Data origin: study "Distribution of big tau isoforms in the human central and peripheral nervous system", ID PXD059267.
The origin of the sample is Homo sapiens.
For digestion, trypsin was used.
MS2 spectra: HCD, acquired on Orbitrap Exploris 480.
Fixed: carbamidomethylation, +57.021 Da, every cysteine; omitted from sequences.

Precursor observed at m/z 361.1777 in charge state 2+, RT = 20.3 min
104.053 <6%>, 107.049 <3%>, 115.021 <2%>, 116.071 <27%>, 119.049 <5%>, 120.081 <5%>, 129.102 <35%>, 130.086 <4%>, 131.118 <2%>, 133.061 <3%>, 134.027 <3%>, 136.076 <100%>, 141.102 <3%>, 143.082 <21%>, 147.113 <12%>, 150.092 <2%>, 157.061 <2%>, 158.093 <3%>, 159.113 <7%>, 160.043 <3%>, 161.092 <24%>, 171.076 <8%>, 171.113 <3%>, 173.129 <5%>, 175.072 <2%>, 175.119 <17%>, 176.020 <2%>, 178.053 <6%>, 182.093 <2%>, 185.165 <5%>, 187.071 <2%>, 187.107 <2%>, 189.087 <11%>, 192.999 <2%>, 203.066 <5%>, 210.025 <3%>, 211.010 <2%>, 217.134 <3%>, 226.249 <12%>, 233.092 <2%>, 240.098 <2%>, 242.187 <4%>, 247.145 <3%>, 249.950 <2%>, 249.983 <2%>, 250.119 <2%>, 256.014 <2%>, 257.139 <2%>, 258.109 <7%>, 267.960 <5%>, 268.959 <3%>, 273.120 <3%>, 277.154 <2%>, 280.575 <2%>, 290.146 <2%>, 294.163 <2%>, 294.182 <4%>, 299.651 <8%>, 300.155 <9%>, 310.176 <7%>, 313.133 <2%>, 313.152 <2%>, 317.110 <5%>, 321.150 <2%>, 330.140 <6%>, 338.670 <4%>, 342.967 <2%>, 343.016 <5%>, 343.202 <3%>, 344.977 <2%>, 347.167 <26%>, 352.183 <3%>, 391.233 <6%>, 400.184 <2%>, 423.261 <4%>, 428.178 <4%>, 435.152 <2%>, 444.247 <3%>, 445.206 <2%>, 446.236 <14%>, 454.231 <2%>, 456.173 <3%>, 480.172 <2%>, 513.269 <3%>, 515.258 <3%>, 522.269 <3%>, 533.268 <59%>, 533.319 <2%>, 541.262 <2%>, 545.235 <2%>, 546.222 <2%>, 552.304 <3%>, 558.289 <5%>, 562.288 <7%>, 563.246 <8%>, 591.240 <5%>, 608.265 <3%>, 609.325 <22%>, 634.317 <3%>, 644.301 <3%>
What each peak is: y5 = 533.268; y3 = 347.167; a2 = 161.092; y1 = 175.119; y4 = 446.236; b2 = 189.087; b2-18 = 171.076; b3-18 = 258.109; y3-17 = 330.140; y5-18 = 515.258; y1-17 = 158.093; y6 = 634.317; y2-17 = 273.120; y2 = 290.146
Candidate: STSVGDR [99%]
Mods: none
Calculated mass: 720.3402 Da
Error: +0.9 ppm
Backbone bonds with an ion: 6 of 6
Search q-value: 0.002